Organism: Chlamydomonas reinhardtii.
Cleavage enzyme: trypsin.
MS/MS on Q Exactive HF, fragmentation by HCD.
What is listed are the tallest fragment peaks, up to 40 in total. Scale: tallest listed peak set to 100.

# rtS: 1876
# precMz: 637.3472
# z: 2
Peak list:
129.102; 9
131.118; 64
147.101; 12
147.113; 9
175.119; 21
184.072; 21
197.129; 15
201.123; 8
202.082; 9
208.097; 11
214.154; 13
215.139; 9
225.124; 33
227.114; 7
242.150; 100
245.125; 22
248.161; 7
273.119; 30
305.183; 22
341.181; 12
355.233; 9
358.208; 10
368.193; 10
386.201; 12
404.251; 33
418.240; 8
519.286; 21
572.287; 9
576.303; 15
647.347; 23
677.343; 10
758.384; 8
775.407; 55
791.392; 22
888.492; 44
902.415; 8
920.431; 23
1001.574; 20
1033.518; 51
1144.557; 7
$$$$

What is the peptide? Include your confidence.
{"GSGALLQQTGSVR": "99%"}

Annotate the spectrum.
242.150 = GAL internal; 775.407 = y7+; 888.492 = y8+; 273.119 = b4+; 647.347 = y6+; 245.125 = a4+; 184.072 = b3-H2O+; 175.119 = y1+; 519.286 = y5+; 1001.574 = y9+; 386.201 = b5+; 358.208 = a5+; 368.193 = b5-H2O+; 355.233 = LLQ internal; 202.082 = b3+; 418.240 = y4+; 758.384 = y7-NH3+

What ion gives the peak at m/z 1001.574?
At m/z 1001.574: y9+, corresponding to the last 9 residues (LLQQTGSVR), charge 1+.